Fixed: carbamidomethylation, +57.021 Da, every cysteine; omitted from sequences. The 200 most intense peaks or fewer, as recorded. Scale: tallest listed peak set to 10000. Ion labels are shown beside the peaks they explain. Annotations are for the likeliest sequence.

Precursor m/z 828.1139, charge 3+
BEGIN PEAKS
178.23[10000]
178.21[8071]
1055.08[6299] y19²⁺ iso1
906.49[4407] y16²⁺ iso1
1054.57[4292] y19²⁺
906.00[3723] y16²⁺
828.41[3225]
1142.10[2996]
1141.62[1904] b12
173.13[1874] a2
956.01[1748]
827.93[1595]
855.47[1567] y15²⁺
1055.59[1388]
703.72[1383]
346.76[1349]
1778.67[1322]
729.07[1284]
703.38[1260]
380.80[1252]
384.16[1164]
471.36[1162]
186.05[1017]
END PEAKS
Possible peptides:
1. SLSSPTVTLSAPLEGAK(gg)DSPVRR [0.60]
2. anything else [0.40]
Measured neutral mass: 2481.320 Da

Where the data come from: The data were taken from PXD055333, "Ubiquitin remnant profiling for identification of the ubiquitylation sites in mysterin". Organism(s): Homo sapiens. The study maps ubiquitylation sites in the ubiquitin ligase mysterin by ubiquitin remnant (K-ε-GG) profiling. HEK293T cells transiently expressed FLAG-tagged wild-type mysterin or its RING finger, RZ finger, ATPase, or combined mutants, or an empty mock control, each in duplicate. Sample details: strain: HEK293T; material: cells; extract: K-ε-GG ubiquitin remnant peptide enrichment. Digestion protease: trypsin. Precursors were fragmented using HCD; instrument: Orbitrap Fusion Lumos.